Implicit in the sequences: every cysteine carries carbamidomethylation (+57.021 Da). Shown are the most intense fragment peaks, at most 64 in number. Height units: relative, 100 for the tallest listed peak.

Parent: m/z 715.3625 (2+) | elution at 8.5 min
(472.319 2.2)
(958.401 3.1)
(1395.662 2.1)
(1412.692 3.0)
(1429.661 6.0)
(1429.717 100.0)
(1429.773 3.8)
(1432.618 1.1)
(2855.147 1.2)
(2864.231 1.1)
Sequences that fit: unassigned
Measured neutral mass: 1428.710 Da

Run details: The sample material stems from Mus musculus. The sample: material: sperm; genotype: wild type; extract: urea lysate, trypsin digest. The proteins underwent trypsin digestion. Which instrument? timsTOF Pro.